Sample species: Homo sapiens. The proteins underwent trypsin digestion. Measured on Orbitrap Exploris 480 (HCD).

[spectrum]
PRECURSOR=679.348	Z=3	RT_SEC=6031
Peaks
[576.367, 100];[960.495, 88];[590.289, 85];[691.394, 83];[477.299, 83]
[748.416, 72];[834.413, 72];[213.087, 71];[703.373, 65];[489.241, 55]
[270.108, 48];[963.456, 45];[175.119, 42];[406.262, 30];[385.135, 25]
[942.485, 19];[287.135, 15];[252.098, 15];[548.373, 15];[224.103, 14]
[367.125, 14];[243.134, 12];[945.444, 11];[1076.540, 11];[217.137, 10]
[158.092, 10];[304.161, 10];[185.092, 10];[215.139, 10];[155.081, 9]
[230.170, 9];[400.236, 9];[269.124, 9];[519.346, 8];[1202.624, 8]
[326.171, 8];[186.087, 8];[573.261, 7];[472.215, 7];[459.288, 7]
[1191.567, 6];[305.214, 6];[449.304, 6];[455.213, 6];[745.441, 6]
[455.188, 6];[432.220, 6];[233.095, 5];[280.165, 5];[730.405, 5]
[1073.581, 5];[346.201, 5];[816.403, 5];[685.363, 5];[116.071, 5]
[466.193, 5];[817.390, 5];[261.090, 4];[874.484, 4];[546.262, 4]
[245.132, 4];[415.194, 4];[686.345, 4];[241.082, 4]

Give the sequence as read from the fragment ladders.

In neutral form, the 3+ precursor at m/z 679.348 has a mass of 2035.022 Da.

y series, C-terminal end first, starting from the mass of water plus a proton (19.018):
y1 175.119: +156.101 = R
y2 304.161: +129.042 = E
y3 432.220: +128.059 = Q
y4 489.241: +57.021 = G
y5 590.289: +101.048 = T
y6 703.373: +113.084 = L/I
y7 834.413: +131.040 = M
y8 963.456: +129.043 = E
y9 1076.540: +113.084 = L/I
y10 1191.567: +115.027 = D
From the last y ion up to MH+: 844.46 = a gap (residues unknown)

Start at 1.007 (a proton) and follow the b series from the N-terminus:
b1 406.262: +405.255 = T with the terminal +304.21
b2 477.299: +71.037 = A
b3 576.367: +99.068 = V
b4 691.394: +115.027 = D
b5 748.416: +57.022 = G
b7 960.495: +212.079 = possibly D + P
b8 1073.581: +113.086 = L/I
b9 1202.624: +129.043 = E

Across the two ladders, b 748.416 to the complement of y 1191.567: 97.05 = P

The peptide matched here is (tmtpro)-TAVDGPDLEMLTGQER; its mass is calculated as 2035.022 Da. The masses do not tell L from I, so that choice is not read from the ladders.

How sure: 99%
Labelled peaks: y1 175.119; y2 304.161; y3 432.220; y4 489.241; y5 590.289; y6 703.373; y7 834.413; y8 963.456; y9 1076.540; y10 1191.567; b1 406.262; b2 477.299; b3 576.367; b4 691.394; b5 748.416; b7 960.495; b8 1073.581; b9 1202.624; y1-NH3 158.092; y2-NH3 287.135; y3-NH3 415.194; y4-NH3 472.215; y5-NH3 573.261; y6-H2O 685.363; y6-NH3 686.345; y7-H2O 816.403; y7-NH3 817.390; y8-H2O 945.444; b2-H2O 459.288; b5-H2O 730.405; b7-H2O 942.485; a2 449.304; a3 548.373; int. GP 155.081; int. PD-CO 185.092; int. GQ 186.087; int. PD 213.087; int. LT 215.139; int. ML-CO 217.137; int. EM-CO 233.095; int. LE 243.134; int. ML 245.132; int. EM 261.090; int. DGP 270.108; int. PDL 326.171; int. DGPD 385.135; int. PDLE 455.213; whole tag 305.214